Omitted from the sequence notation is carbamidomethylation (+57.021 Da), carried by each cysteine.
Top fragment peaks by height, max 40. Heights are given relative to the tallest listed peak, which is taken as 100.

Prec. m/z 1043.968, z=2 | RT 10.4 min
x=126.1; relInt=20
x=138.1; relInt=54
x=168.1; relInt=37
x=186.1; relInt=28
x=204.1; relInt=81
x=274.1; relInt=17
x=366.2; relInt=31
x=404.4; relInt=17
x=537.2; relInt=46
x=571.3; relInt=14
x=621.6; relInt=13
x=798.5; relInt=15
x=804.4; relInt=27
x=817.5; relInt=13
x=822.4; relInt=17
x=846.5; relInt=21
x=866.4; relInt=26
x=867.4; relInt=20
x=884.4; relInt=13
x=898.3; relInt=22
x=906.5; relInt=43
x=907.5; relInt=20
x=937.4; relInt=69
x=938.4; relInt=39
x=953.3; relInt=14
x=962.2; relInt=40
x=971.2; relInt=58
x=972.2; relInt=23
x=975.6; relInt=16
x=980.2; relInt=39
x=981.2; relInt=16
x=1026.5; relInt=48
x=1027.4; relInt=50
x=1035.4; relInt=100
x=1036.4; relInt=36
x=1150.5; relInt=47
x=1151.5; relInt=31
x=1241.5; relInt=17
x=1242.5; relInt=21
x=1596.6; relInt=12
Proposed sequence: HRQDWVDSGCPEESKEK (confidence 99%)
PTMs: only the fixed ones
Molecular formula: C86H131N27O32S
Calculated mass: 2085.9174 Da
Explained intensity: 45%
Bonds covered: 8 of 16
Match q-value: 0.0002
Organism: Homo sapiens
Neutral mass: 2085.921 Da
Assignments: y7 = 846.5, y10 = 1150.5, y16^2 = 975.6, b4 = 537.2, b6 = 822.4, b7 = 937.4, b10 = 1241.5, b10^2 = 621.6, b13 = 1596.6, b15^2 = 906.5, b16^2 = 971.2, b6-H2O = 804.4, y3 or b3-H2O = 404.4, parent-H2O^2 = 1035.4, b7 M+1 = 938.4, y10 M+1 = 1151.5

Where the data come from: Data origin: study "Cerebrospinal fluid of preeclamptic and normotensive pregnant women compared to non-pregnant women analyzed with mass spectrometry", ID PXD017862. Sample source (organism): Homo sapiens. The sample: material: cerebrospinal fluid. The protein sample was treated with trypsin for digestion. Spectra from Orbitrap Fusion Lumos. Fragments were measured at unit resolution, so match them within 0.5 m/z.